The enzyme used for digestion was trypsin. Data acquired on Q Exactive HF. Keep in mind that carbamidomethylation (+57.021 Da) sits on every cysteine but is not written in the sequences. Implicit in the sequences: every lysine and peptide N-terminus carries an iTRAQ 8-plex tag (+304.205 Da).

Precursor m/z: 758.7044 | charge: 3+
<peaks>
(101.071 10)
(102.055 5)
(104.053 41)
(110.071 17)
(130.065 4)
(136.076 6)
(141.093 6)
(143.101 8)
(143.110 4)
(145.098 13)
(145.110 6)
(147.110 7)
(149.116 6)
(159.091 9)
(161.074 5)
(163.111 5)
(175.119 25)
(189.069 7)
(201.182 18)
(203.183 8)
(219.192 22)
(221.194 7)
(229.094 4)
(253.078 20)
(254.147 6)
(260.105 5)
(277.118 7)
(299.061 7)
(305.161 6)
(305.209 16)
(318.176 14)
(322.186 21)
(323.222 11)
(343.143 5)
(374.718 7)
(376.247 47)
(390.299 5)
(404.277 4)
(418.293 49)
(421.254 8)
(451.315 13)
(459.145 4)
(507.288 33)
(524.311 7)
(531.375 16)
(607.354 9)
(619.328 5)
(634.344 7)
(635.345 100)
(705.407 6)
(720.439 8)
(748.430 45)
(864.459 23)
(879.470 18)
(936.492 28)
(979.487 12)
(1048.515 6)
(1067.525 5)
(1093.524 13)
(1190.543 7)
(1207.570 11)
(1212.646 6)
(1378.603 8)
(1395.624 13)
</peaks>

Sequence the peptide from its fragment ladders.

Charge 3+ and m/z 758.7044 put the neutral mass of the precursor at 2273.091 Da.

From a start of water plus a proton (19.018), the y ions read from the C-terminal end:
y1 175.119: +156.101 = R
y2 322.186: +147.067 = F
y3 421.254: +99.068 = V
y? 864.459: +443.205 = a gap that this step does not resolve
y? 979.487: +115.028 = D
y? 1093.524: +114.037 = N
y? 1207.570: +114.046 = N
y? 1395.624: +188.054 = a gap that fits G + M (order open)
From the end of the y ladder to the whole peptide (MH+): 878.47 = a gap that this step does not resolve

b ions read from the N-terminal end; the starting point is a proton (1.007):
b1 376.247: +375.240 = A with the terminal +304.21
b2 507.288: +131.041 = M
b3 635.345: +128.057 = Q
b4 748.430: +113.085 = L/I
b5 879.470: +131.040 = M
b6 936.492: +57.022 = G
b7 1067.525: +131.033 = M

These steps get as far as AMQLMGMNND[gap 443.205]VFR, leaving the gaps open. Leu and Ile weigh the same, so both are written L.

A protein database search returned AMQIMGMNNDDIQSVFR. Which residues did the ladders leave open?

443.205 = DIQS (calculated 443.202)
Peptide mass: 2273.091 Da (calculated).

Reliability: 0.99
Annotated peaks:
101.07 Imm-Q
104.05 Imm-M
161.07 internal MG-28
175.12 y1
189.07 internal MG
229.09 internal NN
260.11 internal MQ
305.16 y2-17
305.21 tag ion
322.19 y2
376.25 b1
421.25 y3
459.15 internal NNDD
507.29 b2
607.35 a3
635.35 b3
720.44 a4
748.43 b4
864.46 y7
879.47 b5
936.49 b6
979.49 y8
1067.53 b7
1093.52 y9
1190.54 y10-17
1207.57 y10
1378.60 y12-17
1395.62 y12